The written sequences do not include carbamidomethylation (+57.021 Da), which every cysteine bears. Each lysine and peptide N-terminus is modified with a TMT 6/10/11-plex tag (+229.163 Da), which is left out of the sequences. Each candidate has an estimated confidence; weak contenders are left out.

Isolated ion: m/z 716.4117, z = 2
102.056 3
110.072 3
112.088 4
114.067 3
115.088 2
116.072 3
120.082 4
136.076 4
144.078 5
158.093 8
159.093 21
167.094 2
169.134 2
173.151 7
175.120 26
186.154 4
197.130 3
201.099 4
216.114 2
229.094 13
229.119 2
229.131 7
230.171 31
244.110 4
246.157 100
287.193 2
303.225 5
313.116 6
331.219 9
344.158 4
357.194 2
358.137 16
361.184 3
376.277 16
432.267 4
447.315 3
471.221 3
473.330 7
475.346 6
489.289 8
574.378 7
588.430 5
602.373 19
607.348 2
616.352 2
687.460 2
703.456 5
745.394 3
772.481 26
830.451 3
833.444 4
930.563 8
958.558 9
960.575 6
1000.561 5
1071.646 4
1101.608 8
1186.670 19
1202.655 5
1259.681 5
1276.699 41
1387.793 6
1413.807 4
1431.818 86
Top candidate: TTGLLGWIDAR (near certain, 99%)
Elemental formula: C62[13C]4H107N16[15N]O18; Calculated monoisotopic mass: 1430.8085 Da; Precursor mass error: +0.3 ppm; Bond coverage: 9 of 10; Protein's organism: Cupriavidus necator; Order not shown by the fragments: L5-G6
Assignments: immonium R-NH3 (112.09) | y1-NH3 (158.09) | immonium W (159.09) | y1 (175.12) | int(GW-CO) (216.11) | int(ID) (229.12) | y2-NH3 (229.13) | whole tag (230.17) | int(GW) (244.11) | y2 (246.16) | a1 (303.23) | b1 (331.22) | y3-NH3 (344.16) | int(LGW) (357.19) | y3 (361.18) | b2 (432.27) | b3 (489.29) | a4 (574.38) | b4 (602.37) | b6 (772.48) | y7 (830.45) | a7 (930.56) | b7 (958.56) | y9 (1000.56) | b8 (1071.65) | y10 (1101.61) | b9 (1186.67) | precursor (1431.82)

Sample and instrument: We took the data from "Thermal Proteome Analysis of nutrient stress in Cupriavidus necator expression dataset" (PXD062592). Species of origin: Cupriavidus necator H16. Recorded for this sample: strain: H16; material: cells. Enzymatic digestion was performed using trypsin. Run on Q Exactive. The software merged each recognised isotope cluster into one peak at charge 1.